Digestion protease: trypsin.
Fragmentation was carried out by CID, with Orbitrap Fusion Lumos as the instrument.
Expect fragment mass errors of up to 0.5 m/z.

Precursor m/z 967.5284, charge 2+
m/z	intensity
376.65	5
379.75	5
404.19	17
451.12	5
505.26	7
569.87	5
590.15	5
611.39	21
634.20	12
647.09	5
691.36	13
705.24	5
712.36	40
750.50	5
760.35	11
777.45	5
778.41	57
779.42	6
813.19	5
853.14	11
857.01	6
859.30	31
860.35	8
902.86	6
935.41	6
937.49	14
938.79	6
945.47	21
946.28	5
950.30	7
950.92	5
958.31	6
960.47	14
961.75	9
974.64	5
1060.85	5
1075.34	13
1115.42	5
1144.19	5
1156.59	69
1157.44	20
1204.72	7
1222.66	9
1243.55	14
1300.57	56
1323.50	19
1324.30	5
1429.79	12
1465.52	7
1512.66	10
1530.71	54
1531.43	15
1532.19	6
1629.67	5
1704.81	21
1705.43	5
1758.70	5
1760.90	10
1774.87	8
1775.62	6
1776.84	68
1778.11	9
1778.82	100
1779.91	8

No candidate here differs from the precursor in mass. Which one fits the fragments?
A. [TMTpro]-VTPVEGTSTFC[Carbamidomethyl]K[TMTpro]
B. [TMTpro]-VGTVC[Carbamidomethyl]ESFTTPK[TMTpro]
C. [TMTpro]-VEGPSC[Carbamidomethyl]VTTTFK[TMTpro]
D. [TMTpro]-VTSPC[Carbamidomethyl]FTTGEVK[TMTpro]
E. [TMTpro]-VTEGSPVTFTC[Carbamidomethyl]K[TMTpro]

Best fit: E
Totals of matched b and y ions: 10 for A, 5 for B, 4 for C, 6 for D and 19 for E.

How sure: 99%
Fragment matches: b1 (404.19), y1 (451.12), b2 (505.26), y7-H2O²⁺ (569.87), y2 (611.39), b3 (634.20), b4 (691.36), y3 (712.36), a5 (750.50), b5-H2O (760.35), b5 (778.41), b5 13C (779.42), y4 (859.30), y4 13C (860.35), y5 (960.47), b7 (974.64), b8 (1075.34), y7 (1156.59), y7 13C (1157.44), b9-H2O (1204.72), b9 (1222.66), y8 (1243.55), y9 (1300.57), b10 (1323.50), b10 13C (1324.30), y10 (1429.79), b11-H2O (1465.52), y11-H2O (1512.66), y11 (1530.71)